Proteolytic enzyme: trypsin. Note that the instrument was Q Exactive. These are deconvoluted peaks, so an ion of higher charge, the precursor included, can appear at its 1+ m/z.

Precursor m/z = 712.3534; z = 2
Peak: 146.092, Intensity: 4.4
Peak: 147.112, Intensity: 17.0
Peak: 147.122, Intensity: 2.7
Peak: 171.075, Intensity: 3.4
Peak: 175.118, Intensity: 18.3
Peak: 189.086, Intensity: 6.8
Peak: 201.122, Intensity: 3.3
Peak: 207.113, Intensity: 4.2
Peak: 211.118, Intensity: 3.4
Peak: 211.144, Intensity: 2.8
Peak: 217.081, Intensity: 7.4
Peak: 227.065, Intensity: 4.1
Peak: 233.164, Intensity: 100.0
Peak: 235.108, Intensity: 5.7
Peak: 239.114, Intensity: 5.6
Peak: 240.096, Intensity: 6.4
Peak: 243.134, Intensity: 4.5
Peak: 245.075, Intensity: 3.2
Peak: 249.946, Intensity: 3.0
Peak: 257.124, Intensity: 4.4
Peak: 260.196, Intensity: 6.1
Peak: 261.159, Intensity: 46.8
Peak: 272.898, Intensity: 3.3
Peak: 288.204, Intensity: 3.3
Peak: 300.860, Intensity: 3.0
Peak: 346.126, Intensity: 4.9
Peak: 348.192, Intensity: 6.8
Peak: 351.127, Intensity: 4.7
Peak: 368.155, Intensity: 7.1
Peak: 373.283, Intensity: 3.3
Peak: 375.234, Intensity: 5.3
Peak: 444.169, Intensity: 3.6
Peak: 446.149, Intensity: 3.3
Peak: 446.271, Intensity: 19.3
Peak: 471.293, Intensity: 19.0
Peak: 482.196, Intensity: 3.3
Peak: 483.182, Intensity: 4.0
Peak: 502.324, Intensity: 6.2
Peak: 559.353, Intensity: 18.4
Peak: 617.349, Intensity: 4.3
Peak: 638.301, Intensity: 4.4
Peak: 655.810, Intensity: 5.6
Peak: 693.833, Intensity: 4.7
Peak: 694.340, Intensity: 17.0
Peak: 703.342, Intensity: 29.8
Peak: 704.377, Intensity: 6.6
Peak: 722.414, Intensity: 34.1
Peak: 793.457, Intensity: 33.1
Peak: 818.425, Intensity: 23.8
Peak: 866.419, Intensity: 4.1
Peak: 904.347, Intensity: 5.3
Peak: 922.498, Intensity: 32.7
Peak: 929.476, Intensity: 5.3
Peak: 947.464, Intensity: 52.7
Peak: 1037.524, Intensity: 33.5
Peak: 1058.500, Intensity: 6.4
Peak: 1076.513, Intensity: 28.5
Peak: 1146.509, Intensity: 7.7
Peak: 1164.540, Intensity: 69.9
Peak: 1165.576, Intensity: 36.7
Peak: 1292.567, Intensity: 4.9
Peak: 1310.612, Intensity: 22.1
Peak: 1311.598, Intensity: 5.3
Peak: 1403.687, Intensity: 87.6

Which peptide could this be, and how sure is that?
IFSEENSDEIIK (confidence 0.99)

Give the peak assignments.
y1 147.11 | a2 233.16 | y2 260.20 | b2 261.16 | int(SEE) 346.13 | b3 348.19 | y3 373.28 | int(ENSD) 446.15 | y4 502.32 | y5 617.35 | y11^2 655.81 | precursor-18^2 703.34 | y6 704.38 | y7 818.43 | y8 947.46 | y9-18 1058.50 | y9 1076.51 | b10-18 1146.51 | y11 1310.61